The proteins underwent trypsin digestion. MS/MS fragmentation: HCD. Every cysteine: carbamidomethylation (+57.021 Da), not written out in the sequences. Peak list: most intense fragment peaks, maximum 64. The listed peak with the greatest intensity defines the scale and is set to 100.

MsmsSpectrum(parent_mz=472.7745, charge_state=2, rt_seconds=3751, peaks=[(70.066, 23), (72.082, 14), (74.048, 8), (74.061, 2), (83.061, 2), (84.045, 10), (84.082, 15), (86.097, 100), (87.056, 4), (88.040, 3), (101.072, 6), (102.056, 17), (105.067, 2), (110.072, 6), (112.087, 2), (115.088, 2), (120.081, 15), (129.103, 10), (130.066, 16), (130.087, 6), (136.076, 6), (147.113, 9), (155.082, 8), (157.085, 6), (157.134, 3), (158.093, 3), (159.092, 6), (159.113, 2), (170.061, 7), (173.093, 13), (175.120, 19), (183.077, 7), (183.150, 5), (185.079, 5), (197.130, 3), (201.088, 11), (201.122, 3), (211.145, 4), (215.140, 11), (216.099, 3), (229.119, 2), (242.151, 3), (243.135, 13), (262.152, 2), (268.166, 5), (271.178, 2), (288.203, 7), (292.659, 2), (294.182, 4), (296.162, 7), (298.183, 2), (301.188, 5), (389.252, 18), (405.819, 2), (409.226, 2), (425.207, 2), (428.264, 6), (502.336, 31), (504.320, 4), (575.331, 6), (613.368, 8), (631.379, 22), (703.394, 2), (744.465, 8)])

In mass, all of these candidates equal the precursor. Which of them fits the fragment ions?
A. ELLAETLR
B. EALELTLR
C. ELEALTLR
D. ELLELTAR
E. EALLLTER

Candidate B: EALELTLR. Number of matched b and y ions: 4 for A, 7 for B, 5 for C, 2 for D and 4 for E.

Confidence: 99%
Ion assignments:
| m/z | ion |
|---|---|
| 175.120 | y1 |
| 288.203 | y2 |
| 389.252 | y3 |
| 502.336 | y4 |
| 631.379 | y5 |
| 744.465 | y6 |
| 201.088 | b2 |
| 158.093 | y1-NH3 |
| 271.178 | y2-NH3 |
| 613.368 | y5-H2O |
| 183.077 | b2-H2O |
| 296.162 | b3-H2O |
| 425.207 | b4-H2O |
| 102.056 | a1 |
| 173.093 | a2 |
| 197.130 | int. LT-H2O |
| 215.140 | int. LT |
| 243.135 | int. LE |
| 74.061 | imm T |
| 84.045 | imm E-H2O |
| 86.097 | imm L/I |
| 112.087 | imm R-NH3 |